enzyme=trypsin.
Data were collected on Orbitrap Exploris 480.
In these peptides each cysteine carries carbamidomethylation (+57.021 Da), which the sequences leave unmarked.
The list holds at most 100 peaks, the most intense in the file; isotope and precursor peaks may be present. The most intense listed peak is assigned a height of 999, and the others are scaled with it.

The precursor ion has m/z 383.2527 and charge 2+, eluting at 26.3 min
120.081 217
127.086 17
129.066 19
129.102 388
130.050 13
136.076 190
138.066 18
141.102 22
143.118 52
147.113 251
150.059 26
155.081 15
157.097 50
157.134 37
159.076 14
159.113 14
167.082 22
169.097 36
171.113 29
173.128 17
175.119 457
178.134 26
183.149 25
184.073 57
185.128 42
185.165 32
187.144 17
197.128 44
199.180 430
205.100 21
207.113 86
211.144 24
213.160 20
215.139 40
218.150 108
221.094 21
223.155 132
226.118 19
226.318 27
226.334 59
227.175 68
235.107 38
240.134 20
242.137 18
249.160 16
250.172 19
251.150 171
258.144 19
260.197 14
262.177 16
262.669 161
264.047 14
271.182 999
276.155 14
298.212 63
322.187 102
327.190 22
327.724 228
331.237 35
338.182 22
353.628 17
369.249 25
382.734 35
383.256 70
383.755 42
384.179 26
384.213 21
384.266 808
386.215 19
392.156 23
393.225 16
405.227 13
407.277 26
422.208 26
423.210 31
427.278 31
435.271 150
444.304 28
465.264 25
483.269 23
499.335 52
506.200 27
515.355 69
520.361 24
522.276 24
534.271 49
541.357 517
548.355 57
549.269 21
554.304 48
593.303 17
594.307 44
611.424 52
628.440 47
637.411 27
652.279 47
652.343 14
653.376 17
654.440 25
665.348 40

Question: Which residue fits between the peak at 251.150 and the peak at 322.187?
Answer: Measured gap 71.037 versus residue mass 71.037: a match to alanine (A).

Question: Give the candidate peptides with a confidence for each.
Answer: HLAILAK - 98%

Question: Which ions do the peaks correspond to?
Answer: y1 +K = 147.113, y2 +A = 218.150, y3 +L = 331.237, y5 +AI = 515.355, y6 +L = 628.440, b2 +HL = 251.150, b3 +A = 322.187, b4 +I = 435.271, b5 +L = 548.355, y1-H2O = 129.102, a2 = 223.155, a4 = 407.277, a5 = 520.361

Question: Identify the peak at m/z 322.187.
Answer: The identity of the m/z 322.187 peak is b3: the first 3 residues (HLA), charge 1+.